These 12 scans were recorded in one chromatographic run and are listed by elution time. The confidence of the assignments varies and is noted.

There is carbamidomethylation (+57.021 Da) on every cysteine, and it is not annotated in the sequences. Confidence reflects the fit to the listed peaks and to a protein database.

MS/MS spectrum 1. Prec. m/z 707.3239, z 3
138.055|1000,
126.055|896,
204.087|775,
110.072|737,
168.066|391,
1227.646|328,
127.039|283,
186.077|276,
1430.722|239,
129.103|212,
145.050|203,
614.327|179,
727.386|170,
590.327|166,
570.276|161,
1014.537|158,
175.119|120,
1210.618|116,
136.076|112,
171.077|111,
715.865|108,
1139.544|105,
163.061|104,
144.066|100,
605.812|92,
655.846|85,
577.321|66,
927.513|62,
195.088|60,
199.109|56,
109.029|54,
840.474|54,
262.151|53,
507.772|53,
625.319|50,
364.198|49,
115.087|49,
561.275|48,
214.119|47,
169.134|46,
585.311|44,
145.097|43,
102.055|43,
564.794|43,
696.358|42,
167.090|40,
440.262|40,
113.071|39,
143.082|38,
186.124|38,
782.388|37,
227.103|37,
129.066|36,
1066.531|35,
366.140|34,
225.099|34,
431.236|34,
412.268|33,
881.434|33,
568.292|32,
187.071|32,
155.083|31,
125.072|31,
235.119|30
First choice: VN[Glycan:HexNAc2Hex3]SSLHSQISR
Estimated confidence: good, 90%
Next best: -
PTMs: an N-glycan of composition HexNAc2Hex3 on N2 | Error: -1.9 ppm | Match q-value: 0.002 | Protein: Laminin subunit gamma-1 (Lamc1, P02468)
Peak assignments: 175.119: y1 | 262.151: y2 | 590.327: y5 | 727.386: y6 | 364.198: y6²⁺ | 840.474: y7 | 1014.537: y9 | 507.772: y9²⁺ | 564.794: y10²⁺ | 214.119: b2 | 186.124: a2 | 138.055: HexNAc fragment | 144.066: HexNAc fragment | 168.066: HexNAc-2H2O | 186.077: HexNAc-H2O | 204.087: HexNAc | 366.140: HexHexNAc | 614.327: Y0²⁺ | 715.865: Y1²⁺ | 1227.646: Y0 | 1430.722: Y1 | 225.099: internal HS | 110.072: immonium H

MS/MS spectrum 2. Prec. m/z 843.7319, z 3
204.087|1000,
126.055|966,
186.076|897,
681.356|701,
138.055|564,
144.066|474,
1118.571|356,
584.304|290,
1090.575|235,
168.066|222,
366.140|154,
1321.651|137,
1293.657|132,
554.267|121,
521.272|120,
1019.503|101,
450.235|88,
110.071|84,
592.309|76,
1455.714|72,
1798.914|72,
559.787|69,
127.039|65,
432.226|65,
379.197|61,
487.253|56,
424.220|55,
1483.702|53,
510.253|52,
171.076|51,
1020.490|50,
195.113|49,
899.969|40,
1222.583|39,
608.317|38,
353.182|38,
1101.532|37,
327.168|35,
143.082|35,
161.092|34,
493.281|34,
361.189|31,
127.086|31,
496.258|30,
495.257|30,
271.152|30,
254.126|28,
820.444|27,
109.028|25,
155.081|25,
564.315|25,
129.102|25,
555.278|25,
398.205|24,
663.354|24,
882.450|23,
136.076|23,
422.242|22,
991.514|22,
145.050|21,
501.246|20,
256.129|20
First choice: NRPADVAASHVPPPSAAAA, carrying O-linked sugar of composition HexNAc2Hex2 (+730.264 Da) at an undetermined site
Estimated confidence: good, 90%
Next best: -
Peak assignments: 161.092: y2 | 487.253: y6 | 584.304: y7 | 681.356: y8 | 271.152: b2 | 554.267: b5 | 327.168: b6²⁺ | 398.205: b8²⁺ | 882.450: b9 | 1019.503: b10 | 510.253: b10²⁺ | 1118.571: b11 | 559.787: b11²⁺ | 608.317: b12²⁺ | 143.082: y2-H2O | 663.354: y8-H2O | 450.235: y10-H2O²⁺ | 254.126: b2-NH3 | 501.246: b10-H2O²⁺ | 1101.532: b11-NH3 | 1090.575: a11 | 138.055: HexNAc fragment | 144.066: HexNAc fragment | 168.066: HexNAc-2H2O | 186.076: HexNAc-H2O | 204.087: HexNAc | 366.140: HexHexNAc | 899.969: Y0²⁺ | 1798.914: Y0 | 195.113: internal PP | 256.129: internal PSA | 353.182: internal PPSA | 379.197: internal PPPS | 424.220: internal PPSAA | 495.257: internal PPSAAA | 521.272: internal PPPSAA | 110.071: immonium H

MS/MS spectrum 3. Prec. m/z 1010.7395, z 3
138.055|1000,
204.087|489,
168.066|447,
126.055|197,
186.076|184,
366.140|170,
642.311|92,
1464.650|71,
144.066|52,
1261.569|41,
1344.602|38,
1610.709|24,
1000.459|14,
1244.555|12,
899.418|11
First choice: N[Glycan:HexNAc4Hex5Fuc1]FTAADWGHSR
Estimated confidence: good, 90%
Next best: -
PTMs: an N-glycan of composition HexNAc4Hex5Fuc1 on N1 | Error: -2.1 ppm | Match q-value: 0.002 | Protein: Collagen alpha-1(VI) chain (Col6a1, Q04857)
Peak assignments: 642.311: y5 | 899.418: y8 | 1000.459: y9 | 138.055: HexNAc fragment | 144.066: HexNAc fragment | 168.066: HexNAc-2H2O | 186.076: HexNAc-H2O | 204.087: HexNAc | 366.140: HexHexNAc | 1261.569: Y0 | 1464.650: Y1 | 1610.709: Y1+Fuc

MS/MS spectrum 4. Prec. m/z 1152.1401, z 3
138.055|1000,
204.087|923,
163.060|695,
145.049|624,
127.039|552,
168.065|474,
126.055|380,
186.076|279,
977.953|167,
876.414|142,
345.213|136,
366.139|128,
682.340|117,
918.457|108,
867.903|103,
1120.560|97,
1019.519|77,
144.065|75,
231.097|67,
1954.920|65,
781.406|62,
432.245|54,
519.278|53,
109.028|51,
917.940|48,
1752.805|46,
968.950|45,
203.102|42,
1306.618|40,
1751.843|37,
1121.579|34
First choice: TETN[Glycan:HexNAc2Hex8]WTTHVYSSPTK
Estimated confidence: good, 90%
Next best: -
PTMs: an N-glycan of composition HexNAc2Hex8 on N4 | Error: +0.3 ppm | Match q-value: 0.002
Peak assignments: 345.213: y3 | 432.245: y4 | 519.278: y5 | 682.340: y6 | 781.406: y7 | 918.457: y8 | 1019.519: y9 | 1120.560: y10 | 231.097: b2 | 203.102: a2 | 138.055: HexNAc fragment | 144.065: HexNAc fragment | 168.065: HexNAc-2H2O | 186.076: HexNAc-H2O | 204.087: HexNAc | 366.139: HexHexNAc | 876.414: Y0²⁺ | 977.953: Y1²⁺ | 1751.843: Y0 | 1954.920: Y1

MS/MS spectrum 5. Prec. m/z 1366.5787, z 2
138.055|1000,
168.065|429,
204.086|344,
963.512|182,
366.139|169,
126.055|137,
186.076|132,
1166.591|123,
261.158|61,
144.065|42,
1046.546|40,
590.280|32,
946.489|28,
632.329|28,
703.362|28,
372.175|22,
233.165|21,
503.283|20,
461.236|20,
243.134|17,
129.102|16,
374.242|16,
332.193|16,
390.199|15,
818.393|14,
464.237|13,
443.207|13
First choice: LFIEEANK with an N-glycan of about 1769 Da, composition not settled
Estimated confidence: good, 90%
Next best: -
Peak assignments: 332.193: y3 | 461.236: y4 | 590.280: y5 | 261.158: b2 | 374.242: b3 | 503.283: b4 | 632.329: b5 | 703.362: b6 | 129.102: y1-H2O | 233.165: a2 | 138.055: HexNAc fragment | 144.065: HexNAc fragment | 168.065: HexNAc-2H2O | 186.076: HexNAc-H2O | 204.086: HexNAc | 366.139: HexHexNAc | 963.512: Y0 | 1166.591: Y1 | 243.134: internal IE | 372.175: internal IEE | 390.199: internal FIE

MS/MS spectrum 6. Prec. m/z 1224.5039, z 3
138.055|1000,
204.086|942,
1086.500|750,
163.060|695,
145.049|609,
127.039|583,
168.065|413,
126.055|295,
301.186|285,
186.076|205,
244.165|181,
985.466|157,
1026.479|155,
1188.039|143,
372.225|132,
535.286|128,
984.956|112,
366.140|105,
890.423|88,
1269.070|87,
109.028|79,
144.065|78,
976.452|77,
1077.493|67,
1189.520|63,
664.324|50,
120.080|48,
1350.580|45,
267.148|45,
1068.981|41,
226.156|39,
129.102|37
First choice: FFQNGN[Glycan:HexNAc2Hex8]RTNPEEYAGPK
Estimated confidence: good, 90%
Next best: -
PTMs: an N-glycan of composition HexNAc2Hex8 on N6 | Error: -1.1 ppm | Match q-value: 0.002 | Protein: Protein disulfide-isomerase A2 (Pdia2, D3Z6P0)
Peak assignments: 244.165: y2 | 301.186: y3 | 372.225: y4 | 535.286: y5 | 664.324: y6 | 890.423: y8 | 129.102: y1-H2O | 226.156: y2-H2O | 267.148: a2 | 138.055: HexNAc fragment | 144.065: HexNAc fragment | 168.065: HexNAc-2H2O | 186.076: HexNAc-H2O | 204.086: HexNAc | 366.140: HexHexNAc | 984.956: Y0²⁺ | 1086.500: Y1²⁺ | 1188.039: Y2²⁺ | 1269.070: Y3²⁺ | 120.080: immonium F | 985.466: Y0²⁺ M+1

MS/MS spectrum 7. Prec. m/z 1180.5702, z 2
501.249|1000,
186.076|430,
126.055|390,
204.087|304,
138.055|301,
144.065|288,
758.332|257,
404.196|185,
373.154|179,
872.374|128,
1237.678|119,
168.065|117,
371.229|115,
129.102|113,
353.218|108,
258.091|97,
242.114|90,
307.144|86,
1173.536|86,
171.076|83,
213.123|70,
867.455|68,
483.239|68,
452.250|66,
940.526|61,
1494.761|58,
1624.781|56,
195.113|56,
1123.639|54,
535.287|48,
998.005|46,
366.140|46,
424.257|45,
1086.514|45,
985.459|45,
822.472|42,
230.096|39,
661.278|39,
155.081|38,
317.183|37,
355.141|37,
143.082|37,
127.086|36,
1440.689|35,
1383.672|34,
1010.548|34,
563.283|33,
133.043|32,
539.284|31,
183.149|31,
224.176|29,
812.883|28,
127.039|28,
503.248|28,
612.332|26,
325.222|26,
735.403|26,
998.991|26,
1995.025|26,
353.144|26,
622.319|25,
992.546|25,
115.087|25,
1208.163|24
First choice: KLEPSGPISTINPCPPCK and O-linked sugar of composition HexNAc1Hex1 (+365.132 Da), position not fixed by the fragments
Estimated confidence: good, 90%
Next best: -
Peak assignments: 307.144: y2 | 404.196: y3 | 501.249: y4 | 661.278: y5 | 758.332: y6 | 872.374: y7 | 985.459: y8 | 1086.514: y9 | 1173.536: y10 | 1383.672: y12 | 1440.689: y13 | 1624.781: y15 | 371.229: b3 | 612.332: b6 | 822.472: b8 | 1010.548: b10 | 1123.639: b11 | 1237.678: b12 | 1494.761: b14 | 129.102: y1-H2O | 483.239: y4-H2O | 224.176: b2-H2O | 353.218: b3-H2O | 992.546: b10-H2O | 138.055: HexNAc fragment | 144.065: HexNAc fragment | 168.065: HexNAc-2H2O | 186.076: HexNAc-H2O | 204.087: HexNAc | 366.140: HexHexNAc | 998.005: Y0²⁺ | 127.086: internal GP-CO | 155.081: internal GP | 195.113: internal PP | 230.096: internal PC-CO | 242.114: internal PSG | 258.091: internal PC | 355.141: internal PCP | 452.250: internal PSGPI | 539.284: internal PSGPIS | 133.043: immonium C(cam)

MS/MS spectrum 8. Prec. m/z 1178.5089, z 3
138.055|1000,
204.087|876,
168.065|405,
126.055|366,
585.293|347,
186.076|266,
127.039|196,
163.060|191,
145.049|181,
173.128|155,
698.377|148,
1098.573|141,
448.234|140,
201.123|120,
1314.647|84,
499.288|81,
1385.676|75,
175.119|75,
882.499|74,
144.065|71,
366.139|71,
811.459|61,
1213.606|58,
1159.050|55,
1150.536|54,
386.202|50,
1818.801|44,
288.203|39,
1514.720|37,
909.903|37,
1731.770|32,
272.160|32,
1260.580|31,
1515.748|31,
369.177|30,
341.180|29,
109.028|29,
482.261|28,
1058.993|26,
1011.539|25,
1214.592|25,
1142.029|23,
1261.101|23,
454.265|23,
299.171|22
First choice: TVAN[Glycan:HexNAc2Hex5]LSGCEATDSEALIHCLR
Estimated confidence: good, 90%
Next best: -
PTMs: an N-glycan of composition HexNAc2Hex5 on N4 | Error: -0.5 ppm | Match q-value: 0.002 | Protein: Pyrethroid hydrolase Ces2a (Ces2a, Q8QZR3)
Peak assignments: 175.119: y1 | 288.203: y2 | 448.234: y3 | 585.293: y4 | 698.377: y5 | 811.459: y6 | 882.499: y7 | 1011.539: y8 | 1098.573: y9 | 1213.606: y10 | 1314.647: y11 | 1385.676: y12 | 1514.720: y13 | 1731.770: y15 | 1818.801: y16 | 909.903: y16²⁺ | 1058.993: y19²⁺ | 201.123: b2 | 272.160: b3 | 386.202: b4 | 499.288: b5 | 341.180: y5-NH3²⁺ | 369.177: b4-NH3 | 482.261: b5-NH3 | 173.128: a2 | 138.055: HexNAc fragment | 144.065: HexNAc fragment | 168.065: HexNAc-2H2O | 186.076: HexNAc-H2O | 204.087: HexNAc | 366.139: HexHexNAc | 1159.050: Y0²⁺ | 1260.580: Y1²⁺ | 299.171: internal ANL

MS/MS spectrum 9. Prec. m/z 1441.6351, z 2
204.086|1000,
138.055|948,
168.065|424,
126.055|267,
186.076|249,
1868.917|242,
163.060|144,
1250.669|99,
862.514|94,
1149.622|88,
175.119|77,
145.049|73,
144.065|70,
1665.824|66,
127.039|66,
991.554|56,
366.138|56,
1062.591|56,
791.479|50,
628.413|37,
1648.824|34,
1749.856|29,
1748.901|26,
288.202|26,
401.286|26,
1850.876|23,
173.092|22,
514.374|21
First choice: unassigned

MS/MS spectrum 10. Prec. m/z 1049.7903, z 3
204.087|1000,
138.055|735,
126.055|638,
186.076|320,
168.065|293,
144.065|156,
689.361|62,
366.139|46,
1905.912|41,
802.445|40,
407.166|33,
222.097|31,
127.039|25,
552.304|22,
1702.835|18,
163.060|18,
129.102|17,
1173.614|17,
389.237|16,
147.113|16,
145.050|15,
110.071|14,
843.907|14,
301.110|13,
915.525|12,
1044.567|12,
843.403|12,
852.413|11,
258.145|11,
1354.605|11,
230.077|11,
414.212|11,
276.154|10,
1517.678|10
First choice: DNATQEEILHYLEK with an N-glycan of about 1445 Da, composition not settled
Estimated confidence: good, 90%
Next best: -
Peak assignments: 147.113: y1 | 276.154: y2 | 389.237: y3 | 552.304: y4 | 689.361: y5 | 802.445: y6 | 915.525: y7 | 1044.567: y8 | 1173.614: y9 | 230.077: b2 | 301.110: b3 | 129.102: y1-H2O | 258.145: y2-H2O | 138.055: HexNAc fragment | 144.065: HexNAc fragment | 168.065: HexNAc-2H2O | 186.076: HexNAc-H2O | 204.087: HexNAc | 366.139: HexHexNAc | 1702.835: Y0 | 1905.912: Y1 | 414.212: internal LHY | 110.071: immonium H

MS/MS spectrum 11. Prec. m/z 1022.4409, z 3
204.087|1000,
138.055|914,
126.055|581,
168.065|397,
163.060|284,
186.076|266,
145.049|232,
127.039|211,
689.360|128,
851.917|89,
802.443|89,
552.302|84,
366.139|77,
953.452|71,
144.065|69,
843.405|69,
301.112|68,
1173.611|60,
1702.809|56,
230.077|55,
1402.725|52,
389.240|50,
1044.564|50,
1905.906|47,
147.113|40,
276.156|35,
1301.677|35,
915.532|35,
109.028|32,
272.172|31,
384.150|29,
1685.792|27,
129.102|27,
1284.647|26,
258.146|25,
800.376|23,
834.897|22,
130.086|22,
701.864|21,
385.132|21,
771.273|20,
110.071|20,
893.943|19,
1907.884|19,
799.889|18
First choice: DNATQEEILHYLEK plus an N-glycan near 1362 Da; its composition is open
Estimated confidence: good, 90%
Next best: -
Peak assignments: 147.113: y1 | 276.156: y2 | 389.240: y3 | 552.302: y4 | 689.360: y5 | 802.443: y6 | 915.532: y7 | 1044.564: y8 | 1173.611: y9 | 1301.677: y10 | 1402.725: y11 | 701.864: y11²⁺ | 230.077: b2 | 301.112: b3 | 129.102: y1-H2O | 130.086: y1-NH3 | 258.146: y2-H2O | 1284.647: y10-NH3 | 384.150: b4-H2O | 385.132: b4-NH3 | 771.273: b7-NH3 | 138.055: HexNAc fragment | 144.065: HexNAc fragment | 168.065: HexNAc-2H2O | 186.076: HexNAc-H2O | 204.087: HexNAc | 366.139: HexHexNAc | 851.917: Y0²⁺ | 953.452: Y1²⁺ | 1702.809: Y0 | 1905.906: Y1 | 110.071: immonium H

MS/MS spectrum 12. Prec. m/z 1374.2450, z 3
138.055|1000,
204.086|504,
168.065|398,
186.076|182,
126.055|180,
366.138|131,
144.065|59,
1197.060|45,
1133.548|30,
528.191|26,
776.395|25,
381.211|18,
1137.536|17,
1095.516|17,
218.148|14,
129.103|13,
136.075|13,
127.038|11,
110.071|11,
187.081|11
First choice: YELRVDLEDFENNTAYAK, glycosylated (about 1931 Da of glycan, composition uncertain)
Estimated confidence: good, 90%
Next best: -
Peak assignments: 218.148: y2 | 381.211: y3 | 776.395: b6 | 1133.548: b9 | 129.103: y1-H2O | 138.055: HexNAc fragment | 144.065: HexNAc fragment | 168.065: HexNAc-2H2O | 186.076: HexNAc-H2O | 204.086: HexNAc | 366.138: HexHexNAc | 528.191: Hex2HexNAc | 1095.516: Y0²⁺ | 1197.060: Y1²⁺ | 136.075: immonium Y | 187.081: HexNAc-H2O M+1

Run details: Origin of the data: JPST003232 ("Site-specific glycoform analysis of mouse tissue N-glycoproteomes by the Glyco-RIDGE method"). Sample origin: Mus musculus. The study maps site-specific N-glycoforms across six mouse tissues (kidney, liver, pancreas, spleen, stomach, testis) to compare glycan heterogeneity between tissues. It uses an MS1-based glycopeptide detection method (Glyco-RIDGE). Glycopeptides were desialylated and some were fractionated on reversed-phase (ODS) before LC-MS. Recorded for this sample: material: stomach. Digest: trypsin. Mass spectrometer: LTQ Orbitrap Velos.